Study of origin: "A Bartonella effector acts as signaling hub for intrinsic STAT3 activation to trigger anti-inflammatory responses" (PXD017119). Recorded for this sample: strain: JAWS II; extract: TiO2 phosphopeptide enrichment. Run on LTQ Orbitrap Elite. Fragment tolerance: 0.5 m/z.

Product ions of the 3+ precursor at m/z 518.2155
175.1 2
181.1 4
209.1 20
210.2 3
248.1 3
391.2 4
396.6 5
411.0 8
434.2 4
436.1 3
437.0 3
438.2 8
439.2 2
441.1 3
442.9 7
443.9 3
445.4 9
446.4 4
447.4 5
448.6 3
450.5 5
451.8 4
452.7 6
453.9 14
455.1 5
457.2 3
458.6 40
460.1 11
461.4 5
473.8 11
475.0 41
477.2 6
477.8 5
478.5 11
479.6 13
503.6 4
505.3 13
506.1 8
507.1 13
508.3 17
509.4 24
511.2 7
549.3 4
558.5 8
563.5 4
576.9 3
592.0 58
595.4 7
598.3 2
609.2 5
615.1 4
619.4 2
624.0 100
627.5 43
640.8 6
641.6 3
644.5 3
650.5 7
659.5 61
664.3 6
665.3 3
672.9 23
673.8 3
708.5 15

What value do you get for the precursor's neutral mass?
The m/z less the proton mass (1.00728), all multiplied by 3, is 1551.625 Da.

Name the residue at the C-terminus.
Arginine, written R.

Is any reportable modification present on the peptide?
Yes (phosphorylation on S6 and oxidation on M11).

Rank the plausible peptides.
HAGGDS(+79.97)QRDVM(+15.99)QR
Match probability: 99%
Other possibilities: none close

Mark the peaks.
* 175.1 = y1
* 664.3 = y5
* 475.0 = y7²⁺
* 672.9 = y11²⁺
* 708.5 = y12²⁺
* 209.1 = b2
* 438.2 = b5
* 445.4 = b8²⁺
* 509.4 = y8-H3PO4²⁺
* 624.0 = y11-H3PO4²⁺
* 659.5 = y12-H3PO4²⁺
* 507.1 = b6-H3PO4
* 453.9 = b9-H3PO4²⁺
* 576.9 = b11-H3PO4²⁺
* 640.8 = b12-H3PO4²⁺
* 181.1 = a2
* 439.2 = b5 iso1
* 665.3 = y5 iso1